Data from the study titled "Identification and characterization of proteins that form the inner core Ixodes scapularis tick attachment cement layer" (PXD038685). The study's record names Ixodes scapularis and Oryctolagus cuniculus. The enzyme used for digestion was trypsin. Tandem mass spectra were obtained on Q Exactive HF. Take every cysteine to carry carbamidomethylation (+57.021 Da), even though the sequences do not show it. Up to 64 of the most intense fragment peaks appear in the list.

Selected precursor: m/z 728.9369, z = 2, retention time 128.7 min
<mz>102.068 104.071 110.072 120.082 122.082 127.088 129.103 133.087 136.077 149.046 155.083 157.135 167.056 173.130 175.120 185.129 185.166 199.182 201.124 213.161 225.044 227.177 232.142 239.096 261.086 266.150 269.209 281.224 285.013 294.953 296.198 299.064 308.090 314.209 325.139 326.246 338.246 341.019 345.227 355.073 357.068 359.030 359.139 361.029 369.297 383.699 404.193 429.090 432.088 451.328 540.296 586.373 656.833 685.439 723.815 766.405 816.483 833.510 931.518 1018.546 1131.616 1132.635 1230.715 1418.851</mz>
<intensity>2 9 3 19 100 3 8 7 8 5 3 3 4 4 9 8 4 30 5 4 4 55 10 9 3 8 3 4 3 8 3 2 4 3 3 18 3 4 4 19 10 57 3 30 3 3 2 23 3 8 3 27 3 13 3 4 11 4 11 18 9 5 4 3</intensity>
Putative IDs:
1. ILVLSDMVGAIIGR, very high, 99%
PTMs: none
Theoretical neutral mass: 1455.8483 Da
Explained intensity: 32%
Stretches of unproven order: G9-I11
Assignments: y1 = 175.120, a2 = 199.182, b2 = 227.177, y2 = 232.142, b3 = 326.246, y3 = 345.227, y6 = 586.373, y7 = 685.439, y8 = 816.483, y9 = 931.518, y10 = 1018.546, y11 = 1131.616